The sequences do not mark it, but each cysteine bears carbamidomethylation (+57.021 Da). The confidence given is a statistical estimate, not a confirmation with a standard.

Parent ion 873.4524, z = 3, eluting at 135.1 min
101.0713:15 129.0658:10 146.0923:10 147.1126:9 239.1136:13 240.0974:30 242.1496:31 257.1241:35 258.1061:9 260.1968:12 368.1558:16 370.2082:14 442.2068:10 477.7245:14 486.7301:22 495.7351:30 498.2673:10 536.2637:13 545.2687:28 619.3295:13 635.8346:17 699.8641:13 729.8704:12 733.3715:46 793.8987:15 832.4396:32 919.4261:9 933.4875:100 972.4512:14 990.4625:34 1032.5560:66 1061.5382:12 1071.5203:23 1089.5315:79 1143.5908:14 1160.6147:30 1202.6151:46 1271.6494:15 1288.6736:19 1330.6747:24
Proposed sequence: EQFERQTAVLQQQVTVNTEELK (confidence 99%)
PTMs: none
Chemical formula: C112H184N32O40
Precursor mass error: +0.2 ppm
Cleavages seen: 14 of 21
Measured neutral mass: 2617.335 Da
Residues whose order the peaks leave open: E1-Q2, F3-T7, T18-E20
Fragment matches: 101.0713 -> imm Q; 147.1126 -> y1; 240.0974 -> b2-18; 242.1496 -> int. LQ; 257.1241 -> int. QQ; 258.1061 -> b2; 260.1968 -> y2; 370.2082 -> int. LQQ; 486.7301 -> b8-18^2; 495.7351 -> b8^2; 498.2673 -> int. LQQQ; 536.2637 -> b9-18^2; 545.2687 -> b9^2; 619.3295 -> y5; 635.8346 -> y11-18^2; 699.8641 -> y12-18^2; 729.8704 -> b12^2; 733.3715 -> y6; 793.8987 -> b13^2; 832.4396 -> y7; 919.4261 -> b7; 933.4875 -> y8; 972.4512 -> b8-18; 990.4625 -> b8; 1032.5560 -> y9; 1061.5382 -> a9; 1071.5203 -> b9-18; 1089.5315 -> b9; 1143.5908 -> y10-17; 1160.6147 -> y10; 1202.6151 -> b10; 1271.6494 -> y11-17; 1288.6736 -> y11; 1330.6747 -> b11

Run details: The sample originates from Homo sapiens. Sample details: material: colorectal tissue, microdissected cells (FFPE); clinical group: adenoma. Peptides were produced with trypsin as the protease. Ion dissociation was performed by HCD.